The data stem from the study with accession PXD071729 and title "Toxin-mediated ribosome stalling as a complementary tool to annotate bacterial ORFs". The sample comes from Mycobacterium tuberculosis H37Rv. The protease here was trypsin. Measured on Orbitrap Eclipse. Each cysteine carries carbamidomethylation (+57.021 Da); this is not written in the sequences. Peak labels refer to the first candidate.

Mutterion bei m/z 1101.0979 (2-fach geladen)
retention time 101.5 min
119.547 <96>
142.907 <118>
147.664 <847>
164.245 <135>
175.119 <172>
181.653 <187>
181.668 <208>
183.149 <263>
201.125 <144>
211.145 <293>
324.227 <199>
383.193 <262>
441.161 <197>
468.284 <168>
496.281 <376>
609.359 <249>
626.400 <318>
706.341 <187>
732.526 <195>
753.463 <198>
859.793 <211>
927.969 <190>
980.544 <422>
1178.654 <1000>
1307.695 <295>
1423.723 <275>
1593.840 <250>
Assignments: {"175.119": "y1", "183.149": "int PI-CO", "211.145": "int PI", "324.227": "int PIL", "383.193": "b4", "468.284": "a5", "496.281": "b5", "609.359": "b6", "626.400": "y6", "980.544": "y9", "1178.654": "y11", "1307.695": "y12"}
Proposed peptide: GLDPILGLDEPTPEQPALAVR - probable, 90%
Mass error: +3.3 ppm
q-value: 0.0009
Protein: Probable transcriptional regulatory protein (Probably TetR/AcrR-family) (Rv0232, P96415)
Location: 181-201
Organism: Mycobacterium tuberculosis
Order not fixed by the main ion series: G1-P4, G7-D9, P11-T12, P13-Q15, P16-V20